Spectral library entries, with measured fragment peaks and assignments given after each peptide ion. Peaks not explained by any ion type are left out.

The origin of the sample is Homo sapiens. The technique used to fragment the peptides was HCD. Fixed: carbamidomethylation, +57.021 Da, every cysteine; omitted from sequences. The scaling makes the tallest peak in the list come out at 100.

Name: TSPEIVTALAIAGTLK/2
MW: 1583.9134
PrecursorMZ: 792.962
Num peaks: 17
129.102 61 y1-18
130.086 14 y1-17
147.113 52 y1
260.198 14 y2
340.186 86 PEI internal
415.184 10 b4
418.266 14 y4
439.253 27 PEIV internal
489.302 17 y5
627.328 10 b6
673.424 39 y7
698.926 37 y14^2+
786.507 30 y8
857.539 37 y9
958.592 100 y10
1057.664 76 y11
1170.747 31 y12
Confidence in the match: 99%

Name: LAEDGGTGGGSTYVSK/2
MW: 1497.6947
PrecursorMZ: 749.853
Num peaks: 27
102.055 7 Imm-E
129.102 26 y1-18
130.086 7 y1-17
136.075 5 Imm-Y
147.113 20 y1
157.133 76 a2
173.092 7 AE-28 internal
185.128 100 b2
201.087 17 AE internal
216.134 5 y2-18
234.145 59 y2
314.170 11 b3
316.114 15 AED internal
333.213 26 y3
496.273 16 y4
597.325 7 y5
684.351 6 y6
741.369 7 y7
798.396 29 y8
855.418 66 y9
956.461 24 y10
1013.482 19 y11
1070.505 35 y12
1167.517 6 y13-18
1185.535 30 y13
1296.547 6 y14-18
1314.567 13 y14
Confidence in the match: 99%